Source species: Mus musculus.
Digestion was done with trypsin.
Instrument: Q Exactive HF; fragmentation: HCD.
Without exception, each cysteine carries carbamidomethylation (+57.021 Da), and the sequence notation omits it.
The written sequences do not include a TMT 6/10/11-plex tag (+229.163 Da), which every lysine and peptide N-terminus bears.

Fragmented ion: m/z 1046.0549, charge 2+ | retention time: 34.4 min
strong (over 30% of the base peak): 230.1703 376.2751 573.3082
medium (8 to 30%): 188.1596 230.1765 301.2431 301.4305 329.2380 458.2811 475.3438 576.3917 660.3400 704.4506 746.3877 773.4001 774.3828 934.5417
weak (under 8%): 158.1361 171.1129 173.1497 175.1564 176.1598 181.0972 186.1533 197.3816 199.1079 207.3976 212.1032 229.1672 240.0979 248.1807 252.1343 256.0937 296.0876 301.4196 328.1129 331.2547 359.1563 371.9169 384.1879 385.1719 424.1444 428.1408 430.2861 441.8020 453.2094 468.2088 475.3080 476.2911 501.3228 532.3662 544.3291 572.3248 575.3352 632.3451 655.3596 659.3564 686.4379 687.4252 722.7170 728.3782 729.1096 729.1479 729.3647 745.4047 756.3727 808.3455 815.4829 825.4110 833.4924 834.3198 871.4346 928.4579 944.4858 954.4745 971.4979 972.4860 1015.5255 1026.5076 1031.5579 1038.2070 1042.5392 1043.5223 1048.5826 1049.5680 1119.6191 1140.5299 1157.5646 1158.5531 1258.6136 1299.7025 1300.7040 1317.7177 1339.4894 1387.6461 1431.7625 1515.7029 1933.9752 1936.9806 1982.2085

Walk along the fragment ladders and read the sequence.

Precursor neutral mass is 2090.095 Da (m/z 1046.0549, charge state 2+).

y ions, from the C-terminus, starting at water plus a proton (19.018):
y1 376.2751: +357.2573 = K(+229.16)
y2 475.3438: +99.0687 = V
y3 576.3917: +101.0479 = T
y4 704.4506: +128.0589 = Q
y5 833.4924: +129.0418 = E
y6 934.5417: +101.0493 = T
y7 1048.5826: +114.0409 = N
y8 1119.6191: +71.0365 = A
y10 1317.7177: +198.0986 = possibly P + T (order not shown)
y11 1431.7625: +114.0448 = N
Intact peptide (MH+) less the final y ion: 659.34 = a gap that this step does not resolve

b ladder from the N-terminus, baseline proton = 1.007:
b1 329.2380: +328.2307 = V with the terminal +229.16
b2 458.2811: +129.0431 = E
b3 573.3082: +115.0271 = tentatively D
b4 660.3400: +87.0318 = S
b5 774.3828: +114.0428 = N
b6 871.4346: +97.0518 = P
b7 972.4860: +101.0514 = T
b8 1043.5223: +71.0363 = A
b9 1157.5646: +114.0423 = N
b10 1258.6136: +101.0490 = T
b11 1387.6461: +129.0325 = E
b12 1515.7029: +128.0568 = Q
Last b ion to MH+ minus water: 557.39 = a gap that this step does not resolve

Combined: VE[115.0271]SNPTANTEQTVK. These steps give only the mass of each gap.

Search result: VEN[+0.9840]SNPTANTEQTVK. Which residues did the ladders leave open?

- N[+0.9840]: calculated 115.027, observed 115.0271
Its calculated mass is 2090.090 Da, and the precursor gives 2090.095.

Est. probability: 98%
What each peak is: PT-CO internal (171.1129), PT-H2O internal (181.0972), PT internal (199.1079), NP internal (212.1032), tag ion (230.1703), a1 (301.2431), b1 (329.2380), TEQ internal (359.1563), y1 (376.2751), NPTA internal (384.1879), a2 (430.2861), b2 (458.2811), y2 (475.3438), b3 (573.3082), y3 (576.3917), a4 (632.3451), b4 (660.3400), y4-H2O (686.4379), y4-NH3 (687.4252), y4 (704.4506), a5 (746.3877), b5-H2O (756.3727), b5 (774.3828), y5-H2O (815.4829), y5 (833.4924), b6 (871.4346), y6 (934.5417), a7 (944.4858), b7-H2O (954.4745), b7 (972.4860), a8 (1015.5255), y7-NH3 (1031.5579), b8 (1043.5223), y7 (1048.5826), y8 (1119.6191), b9-NH3 (1140.5299), b9 (1157.5646), b10 (1258.6136), y10-H2O (1299.7025), y10-NH3 (1300.7040), y10 (1317.7177), b11 (1387.6461), y11 (1431.7625), b12 (1515.7029)